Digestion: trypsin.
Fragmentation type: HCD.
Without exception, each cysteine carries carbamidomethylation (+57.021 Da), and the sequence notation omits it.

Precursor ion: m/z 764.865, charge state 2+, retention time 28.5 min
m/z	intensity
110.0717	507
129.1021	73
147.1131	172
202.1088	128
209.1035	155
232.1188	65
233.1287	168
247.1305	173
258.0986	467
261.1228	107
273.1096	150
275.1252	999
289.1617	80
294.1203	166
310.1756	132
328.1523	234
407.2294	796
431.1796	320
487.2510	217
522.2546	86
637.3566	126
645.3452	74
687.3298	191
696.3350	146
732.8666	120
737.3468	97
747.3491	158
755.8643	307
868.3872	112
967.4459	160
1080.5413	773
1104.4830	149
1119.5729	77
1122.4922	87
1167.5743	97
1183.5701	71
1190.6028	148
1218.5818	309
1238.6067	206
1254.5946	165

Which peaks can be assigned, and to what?
mz,ion
110.0717,immonium H
129.1021,y(1)-H2O
147.1131,y(1)
209.1035,int HA
233.1287,int PY-CO
247.1305,a(2)
261.1228,int PY
275.1252,b(2)
310.1756,y(2)
328.1523,b(3)-H2O
407.2294,y(3)
522.2546,y(4)
645.3452,b(6)
687.3298,y(12)-H2O 2+
696.3350,y(12) 2+
732.8666,precursor-CH4SO 2+
737.3468,y(6)
755.8643,precursor-H2O 2+
1104.4830,b(10)-H2O
1119.5729,y(10)-CH4SO
1122.4922,b(10)
1183.5701,y(10)
1190.6028,y(11)-CH4SO
1254.5946,y(11)

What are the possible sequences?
{"HHASLVM(ox)SQDPYK": "very strong"}

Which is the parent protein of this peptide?
Guanine nucleotide-binding protein subunit alpha-15 (GNA15, P30679), residues 111 to 123.